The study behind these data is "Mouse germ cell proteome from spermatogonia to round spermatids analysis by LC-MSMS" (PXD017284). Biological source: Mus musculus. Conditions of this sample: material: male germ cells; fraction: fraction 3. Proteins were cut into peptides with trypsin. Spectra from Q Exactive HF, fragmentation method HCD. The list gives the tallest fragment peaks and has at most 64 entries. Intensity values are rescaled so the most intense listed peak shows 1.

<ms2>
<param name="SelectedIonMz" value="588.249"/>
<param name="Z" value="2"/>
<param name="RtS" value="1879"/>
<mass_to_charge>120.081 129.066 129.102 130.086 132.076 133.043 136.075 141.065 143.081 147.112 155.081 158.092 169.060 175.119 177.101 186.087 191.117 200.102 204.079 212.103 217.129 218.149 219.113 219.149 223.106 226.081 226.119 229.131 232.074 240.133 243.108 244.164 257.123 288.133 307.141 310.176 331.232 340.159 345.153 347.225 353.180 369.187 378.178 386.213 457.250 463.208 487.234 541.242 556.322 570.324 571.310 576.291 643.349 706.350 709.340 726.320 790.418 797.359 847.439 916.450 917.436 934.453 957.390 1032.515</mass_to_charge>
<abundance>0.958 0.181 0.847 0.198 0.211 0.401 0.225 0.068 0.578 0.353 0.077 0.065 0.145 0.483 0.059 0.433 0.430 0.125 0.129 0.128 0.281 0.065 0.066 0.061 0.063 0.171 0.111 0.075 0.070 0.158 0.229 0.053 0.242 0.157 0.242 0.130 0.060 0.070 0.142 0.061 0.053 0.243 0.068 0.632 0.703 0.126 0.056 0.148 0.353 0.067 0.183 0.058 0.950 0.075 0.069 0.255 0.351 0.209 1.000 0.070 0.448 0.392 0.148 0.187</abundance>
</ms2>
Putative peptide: AFC[Carbamidomethyl]AGQYAC[Carbamidomethyl]K, 99%
Modified residues: carbamidomethylation on C3 and carbamidomethylation on C9
Molecular formula: C50H74N14O15S2
Share of listed intensity explained: 31%
Bonds covered: 7 of 9
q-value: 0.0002
Source protein: KICSTOR complex protein ITFG2 (Itfg2, Q91WI7)
Protein positions: 348-357
Species: Mus musculus
Measured neutral mass: 1174.483 Da
What each peak is: 147.11 = y1 | 307.14 = y2 | 378.18 = y3 | 541.24 = y4 | 726.32 = y6 | 797.36 = y7 | 957.39 = y8 | 219.11 = b2 | 129.10 = y1-H2O | 130.09 = y1-NH3 | 191.12 = a2 | 257.12 = internal-AGQ | 120.08 = imm. F | 133.04 = imm. C(cam) | 136.08 = imm. Y
Further peaks fit a co-eluting peptide: AAGQGFSVAPNR (2+, m/z 587.80): 143.08 = b2 | 175.12 = y1 | 200.10 = b3 | 386.21 = y3 | 457.25 = y4 | 643.35 = y6 | 790.42 = y7 | 847.44 = y8 | 1032.52 = y10